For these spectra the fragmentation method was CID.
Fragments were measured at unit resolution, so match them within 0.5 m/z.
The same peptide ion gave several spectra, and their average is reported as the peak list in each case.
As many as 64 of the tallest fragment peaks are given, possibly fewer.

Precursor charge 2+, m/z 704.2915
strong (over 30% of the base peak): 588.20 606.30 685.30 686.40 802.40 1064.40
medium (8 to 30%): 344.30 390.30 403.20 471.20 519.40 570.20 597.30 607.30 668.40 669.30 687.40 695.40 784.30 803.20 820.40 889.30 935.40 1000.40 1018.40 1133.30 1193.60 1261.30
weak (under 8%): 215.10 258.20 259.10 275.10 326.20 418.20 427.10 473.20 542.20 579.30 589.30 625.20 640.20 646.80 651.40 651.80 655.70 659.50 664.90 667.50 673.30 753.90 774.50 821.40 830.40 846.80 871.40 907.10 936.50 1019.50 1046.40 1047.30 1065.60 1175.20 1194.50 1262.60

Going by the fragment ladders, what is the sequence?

Converting the precursor at m/z 704.2915 (2+) to neutral mass gives 1406.568 Da.

Series: y; read from: C-terminus; start: water plus a proton (19.018):
y2 275.10: +256.08 = tentatively K/Q + K/Q
y3 390.30: +115.20 = D
y4 519.40: +129.10 = E
y5 606.30: +86.90 = S
y7 820.40: +214.10 = a gap that fits D + V, or L/I + T (order open)
y8 935.40: +115.00 = D
y9 1064.40: +129.00 = E
y10 1193.60: +129.20 = E
What is left from the last y ion to MH+: 213.98 = a gap that fits D + V, or L/I + T (order open)

b series from the N-terminal end, starting value H+ (1.007):
b2 215.10: +214.09 = a gap that fits D + V, or L/I + T (order open)
b3 344.30: +129.20 = E
b4 473.20: +128.90 = E
b5 588.20: +115.00 = D
b7 802.40: +214.20 = a gap that fits D + V, or L/I + T (order open)
b8 889.30: +86.90 = S
b9 1018.40: +129.10 = E
b10 1133.30: +114.90 = D
b11 1261.30: +128.00 = K/Q
Subtracting water and the last b ion from MH+: 128.27 = K/Q

Combined: (214.09 Da)EED(214.20 Da)SED(K/Q)(K/Q). These steps give only the mass of each gap.

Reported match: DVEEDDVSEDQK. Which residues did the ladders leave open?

- DV: calculated 214.095, observed 214.09
- DV: calculated 214.095, observed 214.20
Its calculated mass is 1406.569 Da, and the precursor gives 1406.568.

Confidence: 99%
Fragment ions: 275.10: y2, 390.30: y3, 519.40: y4, 606.30: y5, 820.40: y7, 935.40: y8, 1064.40: y9, 1193.60: y10, 597.30: y10^2+, 646.80: y11^2+, 215.10: b2, 344.30: b3, 473.20: b4, 588.20: b5, 802.40: b7, 889.30: b8, 1018.40: b9, 1133.30: b10, 1261.30: b11, 258.20: y2-17, 1046.40: y9-18, 326.20: b3-18, 570.20: b5-18, 685.30: b6-18, 784.30: b7-18, 871.40: b8-18, 1000.40: b9-18, 695.40: parent-18^2+, 607.30: y5 isotope, 821.40: y7 isotope, 936.50: y8 isotope, 1019.50: b9 isotope, 1065.60: y9 isotope, 1194.50: y10 isotope